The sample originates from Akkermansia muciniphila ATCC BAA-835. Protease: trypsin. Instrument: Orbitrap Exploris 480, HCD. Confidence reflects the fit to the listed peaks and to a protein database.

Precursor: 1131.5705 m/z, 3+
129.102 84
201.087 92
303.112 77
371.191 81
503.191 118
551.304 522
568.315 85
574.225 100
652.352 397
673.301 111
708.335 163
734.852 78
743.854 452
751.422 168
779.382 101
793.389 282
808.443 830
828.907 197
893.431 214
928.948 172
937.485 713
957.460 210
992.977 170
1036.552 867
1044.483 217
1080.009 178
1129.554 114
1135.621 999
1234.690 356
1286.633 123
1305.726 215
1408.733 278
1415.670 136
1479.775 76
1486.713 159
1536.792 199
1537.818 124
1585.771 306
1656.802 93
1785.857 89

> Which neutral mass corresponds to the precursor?
Neutral mass = 3 × (m/z − 1.00728) = 3391.690 Da.

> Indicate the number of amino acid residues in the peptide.
34 amino acid residues.

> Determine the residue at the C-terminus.
Arginine (R).

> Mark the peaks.
internal AE (201.087), internal AGAC (303.112), internal EAVA (371.191), y5 (551.304), y11^2+ (568.315), y6 (652.352), b13^2+ (708.335), b14-H2O^2+ (734.852), b14^2+ (743.854), y7 (751.422), b15^2+ (793.389), y8 (808.443), b16^2+ (828.907), b17^2+ (893.431), b18^2+ (928.948), y9 (937.485), b19^2+ (957.460), b20^2+ (992.977), y10 (1036.552), b21^2+ (1044.483), b22^2+ (1080.009), y11 (1135.621), y12 (1234.690), b12 (1286.633), y13 (1305.726), y14 (1408.733), b13 (1415.670), y15 (1479.775), b14 (1486.713), y16 (1536.792), b15 (1585.771), b16 (1656.802), b17 (1785.857)

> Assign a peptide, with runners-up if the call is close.
SSAEEEALVRDVEAVAEAGACAVVVEGVTPHAAR, probability 99%